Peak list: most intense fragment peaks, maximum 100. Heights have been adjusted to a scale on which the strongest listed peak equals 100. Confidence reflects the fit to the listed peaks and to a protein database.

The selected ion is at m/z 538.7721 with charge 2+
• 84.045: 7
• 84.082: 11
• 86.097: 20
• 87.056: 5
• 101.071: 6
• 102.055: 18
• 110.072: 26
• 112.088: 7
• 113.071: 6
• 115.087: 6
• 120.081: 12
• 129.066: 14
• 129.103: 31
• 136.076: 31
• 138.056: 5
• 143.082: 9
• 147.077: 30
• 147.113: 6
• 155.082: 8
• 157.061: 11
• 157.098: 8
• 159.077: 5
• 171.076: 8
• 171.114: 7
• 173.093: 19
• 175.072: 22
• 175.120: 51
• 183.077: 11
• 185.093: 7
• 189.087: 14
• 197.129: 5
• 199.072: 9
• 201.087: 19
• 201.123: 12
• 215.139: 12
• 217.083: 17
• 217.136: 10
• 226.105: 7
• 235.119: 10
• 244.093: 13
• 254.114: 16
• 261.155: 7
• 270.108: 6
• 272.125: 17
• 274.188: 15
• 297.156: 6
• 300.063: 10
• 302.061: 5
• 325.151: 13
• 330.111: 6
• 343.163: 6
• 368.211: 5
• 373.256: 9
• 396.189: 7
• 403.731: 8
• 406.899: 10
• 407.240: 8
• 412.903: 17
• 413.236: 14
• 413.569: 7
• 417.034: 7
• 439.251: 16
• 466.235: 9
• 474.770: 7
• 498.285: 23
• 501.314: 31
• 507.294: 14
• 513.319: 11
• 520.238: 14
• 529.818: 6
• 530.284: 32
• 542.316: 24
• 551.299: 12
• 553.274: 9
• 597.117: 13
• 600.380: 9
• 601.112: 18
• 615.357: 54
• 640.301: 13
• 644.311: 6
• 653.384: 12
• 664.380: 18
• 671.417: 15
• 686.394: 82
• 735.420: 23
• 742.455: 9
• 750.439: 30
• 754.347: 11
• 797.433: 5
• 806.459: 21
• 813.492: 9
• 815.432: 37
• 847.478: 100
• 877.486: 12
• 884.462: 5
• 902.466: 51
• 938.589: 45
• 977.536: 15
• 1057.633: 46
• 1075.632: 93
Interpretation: SSSEANQVVR (prob. 99%)
Modified residues: none
Chemical formula: C42H73N15O18
Monoisotopic mass: 1075.5258 Da
Explained intensity: 27%
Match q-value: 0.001
Source protein: E3 ubiquitin-protein ligase UBR3 (UBR3, Q6ZT12)
Residues: 1053-1062
Precursor neutral mass: 1075.530 Da
Fragment ions: 84.045 (immonium E-H2O) | 87.056 (immonium N) | 101.071 (immonium Q) | 102.055 (immonium E) | 112.088 (immonium R-NH3) | 147.077 (a2) | 157.061 (b2-H2O) | 175.072 (b2) | 175.120 (y1) | 244.093 (b3-H2O) | 274.188 (y2) | 373.256 (y3) | 501.314 (y4) | 615.357 (y5) | 686.394 (y6) | 797.433 (y7-H2O) | 815.432 (y7) | 884.462 (y8-H2O) | 902.466 (y8)

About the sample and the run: The sample derives from Homo sapiens. Recorded for this sample: extract: MHC class I immunoprecipitated peptides. Measurement was carried out with no protease digestion. The mass spectrometer was orbitrap.